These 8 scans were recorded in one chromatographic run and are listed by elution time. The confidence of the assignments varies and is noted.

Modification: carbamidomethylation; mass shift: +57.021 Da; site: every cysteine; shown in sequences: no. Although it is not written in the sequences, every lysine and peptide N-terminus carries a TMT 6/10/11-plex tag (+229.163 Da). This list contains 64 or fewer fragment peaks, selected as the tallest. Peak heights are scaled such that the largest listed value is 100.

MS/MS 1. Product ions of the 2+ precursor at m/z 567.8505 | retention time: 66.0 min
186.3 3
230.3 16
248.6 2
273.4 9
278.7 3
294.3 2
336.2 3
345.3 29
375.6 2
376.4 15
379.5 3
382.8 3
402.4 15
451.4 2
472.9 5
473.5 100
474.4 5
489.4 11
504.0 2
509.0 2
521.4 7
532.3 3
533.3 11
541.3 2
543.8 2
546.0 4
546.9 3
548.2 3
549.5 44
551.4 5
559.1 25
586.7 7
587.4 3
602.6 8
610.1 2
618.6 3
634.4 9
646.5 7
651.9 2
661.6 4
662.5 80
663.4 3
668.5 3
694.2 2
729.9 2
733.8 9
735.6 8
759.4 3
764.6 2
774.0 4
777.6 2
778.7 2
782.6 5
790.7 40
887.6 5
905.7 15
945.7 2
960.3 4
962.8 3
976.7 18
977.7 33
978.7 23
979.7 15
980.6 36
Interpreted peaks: 345.3: y3 +GLR, 402.4: y4 +G, 549.5: y5 +F, 662.5: y6 +L, 473.5: b2 +RS, 586.7: b3 +L, 733.8: b4 +F, 790.7: b5 +G, 559.1: parent-H2O 2+, 474.4: b2 iso1, 663.4: y6 iso1
Leading candidate: RSLFGGLR
Est. probability: 30%
Other candidates: anything else (confidence 70%)

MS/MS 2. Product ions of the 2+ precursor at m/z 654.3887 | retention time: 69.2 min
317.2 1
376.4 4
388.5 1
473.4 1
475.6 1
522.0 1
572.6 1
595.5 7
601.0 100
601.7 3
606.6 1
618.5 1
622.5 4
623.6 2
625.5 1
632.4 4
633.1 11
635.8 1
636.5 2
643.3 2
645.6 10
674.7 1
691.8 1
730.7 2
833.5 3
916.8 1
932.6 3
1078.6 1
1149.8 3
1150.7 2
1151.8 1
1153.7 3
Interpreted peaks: none made
Leading candidate: none found

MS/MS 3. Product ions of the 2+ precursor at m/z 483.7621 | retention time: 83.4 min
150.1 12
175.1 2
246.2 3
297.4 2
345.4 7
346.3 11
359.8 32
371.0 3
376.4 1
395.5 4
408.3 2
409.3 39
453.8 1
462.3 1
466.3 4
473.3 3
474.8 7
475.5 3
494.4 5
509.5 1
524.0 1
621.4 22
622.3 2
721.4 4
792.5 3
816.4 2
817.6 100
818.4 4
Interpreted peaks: none made
Leading candidate: unassigned

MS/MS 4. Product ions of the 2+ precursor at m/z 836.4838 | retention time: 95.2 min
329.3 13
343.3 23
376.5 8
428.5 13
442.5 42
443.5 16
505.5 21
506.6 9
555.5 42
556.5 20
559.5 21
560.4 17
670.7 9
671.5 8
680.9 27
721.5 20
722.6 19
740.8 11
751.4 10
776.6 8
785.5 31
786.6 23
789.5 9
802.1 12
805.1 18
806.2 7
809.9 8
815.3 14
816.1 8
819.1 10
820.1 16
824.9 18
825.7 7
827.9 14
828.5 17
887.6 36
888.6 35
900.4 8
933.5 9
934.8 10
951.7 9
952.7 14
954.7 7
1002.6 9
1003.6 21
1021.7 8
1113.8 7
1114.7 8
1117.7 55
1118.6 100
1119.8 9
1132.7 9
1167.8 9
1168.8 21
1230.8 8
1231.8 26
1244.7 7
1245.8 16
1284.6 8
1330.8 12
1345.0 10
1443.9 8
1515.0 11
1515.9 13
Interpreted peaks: 376.5: y1 +K, 505.5: y2 +E, 721.5: y4 +TD, 933.5: y6 +PD, 1117.7: y8 +PS, 559.5: y8 2+, 1230.8: y9 +L, 343.3: b1 +L, 442.5: b2 +V, 555.5: b3 +L, 951.7: b7, 1167.8: b9 +TD, 1002.6: y7-H2O, 827.9: parent-H2O 2+, 443.5: b2 iso1, 506.6: y2 iso1, 556.5: b3 iso1
Leading candidate: LVLPSPDTDEK
Est. probability: 70%
Other candidates: anything else (confidence 30%)

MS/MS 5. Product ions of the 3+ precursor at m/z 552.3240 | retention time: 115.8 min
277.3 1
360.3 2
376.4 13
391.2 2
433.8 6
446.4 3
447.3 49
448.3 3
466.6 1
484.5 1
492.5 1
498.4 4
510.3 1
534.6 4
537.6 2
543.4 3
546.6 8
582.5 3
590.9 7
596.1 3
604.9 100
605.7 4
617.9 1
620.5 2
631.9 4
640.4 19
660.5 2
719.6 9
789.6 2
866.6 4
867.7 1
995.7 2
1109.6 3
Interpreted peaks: 376.4: y1 +K, 447.3: y2 +A, 660.5: y4 +NV, 789.6: y5 +E, 582.5: y8 2+ +QVF, 492.5: b2 +VY, 620.5: b3 +Q, 719.6: b4 +V, 866.6: b5 +F, 433.8: b5 2+, 995.7: b6 +E, 498.4: b6 2+, 1109.6: b7 +N, 604.9: b8 2+ +V, 640.4: b9 2+ +A, 596.1: b8-H2O 2+, 448.3: y2 iso1, 867.7: b5 iso1
Leading candidate: VYQVFENVAK
Est. probability: 99%
PTMs: only the fixed ones
Calculated mass: 1653.9496 Da
Intensity explained: 83%
Species: Mus musculus
Residues whose order the peaks leave open: V1-Y2

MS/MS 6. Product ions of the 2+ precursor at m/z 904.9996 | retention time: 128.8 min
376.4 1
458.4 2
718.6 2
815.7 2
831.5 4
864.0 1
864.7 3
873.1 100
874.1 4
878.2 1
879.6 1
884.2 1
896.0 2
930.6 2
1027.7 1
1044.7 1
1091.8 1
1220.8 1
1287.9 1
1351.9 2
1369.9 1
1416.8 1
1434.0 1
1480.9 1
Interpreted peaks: 376.4: y1 +K, 458.4: b2 +VE, 831.5: b5 +MEI, 930.6: b6 +V, 1044.7: b7 +N, 1027.7: b7-NH3, 1416.8: b10-NH3
Leading candidate: VEMEIVNM[Oxidation]LEK
Est. probability: 90%
PTMs: oxidation on M8
Calculated mass: 1807.9829 Da
Intensity explained: 9%
Species: Mus musculus
Residues whose order the peaks leave open: V1-E2, M3-I5, M8-E10

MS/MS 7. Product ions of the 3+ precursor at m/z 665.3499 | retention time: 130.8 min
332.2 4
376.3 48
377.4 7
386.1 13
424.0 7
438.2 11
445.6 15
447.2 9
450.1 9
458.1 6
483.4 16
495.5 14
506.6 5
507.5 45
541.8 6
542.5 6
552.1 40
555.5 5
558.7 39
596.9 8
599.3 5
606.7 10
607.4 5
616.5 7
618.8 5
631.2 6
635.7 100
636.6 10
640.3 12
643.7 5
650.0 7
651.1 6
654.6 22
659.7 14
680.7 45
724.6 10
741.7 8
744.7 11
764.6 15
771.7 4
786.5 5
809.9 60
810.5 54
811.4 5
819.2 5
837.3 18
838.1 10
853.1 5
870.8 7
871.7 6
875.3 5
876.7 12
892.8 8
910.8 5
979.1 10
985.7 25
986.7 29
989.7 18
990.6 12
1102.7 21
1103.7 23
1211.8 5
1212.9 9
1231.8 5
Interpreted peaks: 376.3: y1 +K, 507.5: y2 +M, 635.7: y3 +Q, 764.6: y4 +E, 892.8: y5 +Q, 447.2: y5 2+, 640.3: y8 2+ +CLI, 876.7: b5, 989.7: b6 +L, 495.5: b6 2+, 1102.7: b7 +I, 552.1: b7 2+, 680.7: b9 2+ +QE, 744.7: b10 2+ +Q, 809.9: b11 2+ or y11-H2O 2+, 659.7: parent-H2O 3+, 377.4: y1 iso1, 636.6: y3 iso1, 990.6: b6 iso1
Leading candidate: EDLECLIQEQMK
Est. probability: 95%
PTMs: only the fixed ones
Calculated mass: 1993.0266 Da
Intensity explained: 51%
Species: Mus musculus
Residues whose order the peaks leave open: E1-E4

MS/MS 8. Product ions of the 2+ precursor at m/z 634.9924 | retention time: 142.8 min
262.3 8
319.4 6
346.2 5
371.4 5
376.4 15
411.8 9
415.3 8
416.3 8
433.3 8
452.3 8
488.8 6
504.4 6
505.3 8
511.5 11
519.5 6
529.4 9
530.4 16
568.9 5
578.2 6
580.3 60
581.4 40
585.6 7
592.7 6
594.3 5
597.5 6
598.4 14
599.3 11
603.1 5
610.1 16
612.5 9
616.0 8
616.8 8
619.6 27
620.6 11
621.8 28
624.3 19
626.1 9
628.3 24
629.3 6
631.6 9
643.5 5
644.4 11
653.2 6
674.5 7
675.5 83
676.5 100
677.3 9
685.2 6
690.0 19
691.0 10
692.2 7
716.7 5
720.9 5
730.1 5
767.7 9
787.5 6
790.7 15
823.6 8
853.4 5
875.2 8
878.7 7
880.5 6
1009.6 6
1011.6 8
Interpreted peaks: none made
Leading candidate: no reliable match

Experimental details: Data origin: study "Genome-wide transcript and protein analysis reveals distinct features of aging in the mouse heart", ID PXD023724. The sample was prepared from Mus musculus. Recorded for this sample: strain: Diversity Outbred; material: heart; mixed in run: 10 mice of ages 6, 12 and 18 months, both sexes. The digest was prepared with trypsin. Precursors were fragmented using CID; instrument: Orbitrap Fusion. MS2 resolution: low (0.5 m/z tolerance).